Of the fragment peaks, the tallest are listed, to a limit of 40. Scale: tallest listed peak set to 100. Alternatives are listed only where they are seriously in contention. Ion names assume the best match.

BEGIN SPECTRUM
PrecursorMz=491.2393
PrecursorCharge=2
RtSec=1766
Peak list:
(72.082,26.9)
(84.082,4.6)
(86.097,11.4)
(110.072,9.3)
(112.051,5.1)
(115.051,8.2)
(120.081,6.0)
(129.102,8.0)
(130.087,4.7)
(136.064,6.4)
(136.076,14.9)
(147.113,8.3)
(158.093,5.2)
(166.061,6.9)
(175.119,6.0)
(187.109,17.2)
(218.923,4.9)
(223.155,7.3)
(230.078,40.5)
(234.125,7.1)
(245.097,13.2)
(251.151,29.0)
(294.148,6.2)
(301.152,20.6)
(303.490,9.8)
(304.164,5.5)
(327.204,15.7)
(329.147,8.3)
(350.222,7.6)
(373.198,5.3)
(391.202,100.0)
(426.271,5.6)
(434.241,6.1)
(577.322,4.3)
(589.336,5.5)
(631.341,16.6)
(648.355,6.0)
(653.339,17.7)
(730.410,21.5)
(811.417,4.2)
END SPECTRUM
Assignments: y1 +K (147.113) | y2 +M[Oxidation] (294.148) | y3 +P (391.202) | y5 +YV (653.339) | b2 +GG (115.051) | b3 +D (230.078) | b4 +V (329.147) | y1-H2O (129.102) | y1-NH3 (130.087) | y3-CH4SO (327.204) | y4-CH4SO (426.271) | y5-CH4SO (589.336) | a4 (301.152) | int PM[Oxidation] (245.097) | immonium V (72.082) | immonium K-NH3 (84.082) | immonium Y (136.076)
Plausible peptides:
1. GGDVYVPM[Oxidation]K	secure, 99%
Modified residues: oxidation on M8 | Calculated mass: 980.4637 Da | Cleavages seen: 6 of 8 | Protein match: Inositol-3-phosphate synthase (Inos, O97477) | Position in protein: 119-127 | Protein's organism: Drosophila melanogaster | Measured neutral mass: 980.464 Da | Residues the ladder does not order: Y5-V6

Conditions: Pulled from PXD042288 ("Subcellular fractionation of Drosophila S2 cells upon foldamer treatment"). The sample comes from Drosophila melanogaster. Sample conditions: material: cultured cells; medium: Schneider's Drosophila medium; time: 48 h. For digestion, trypsin was used. Precursors were fragmented using HCD; instrument: Q Exactive HF.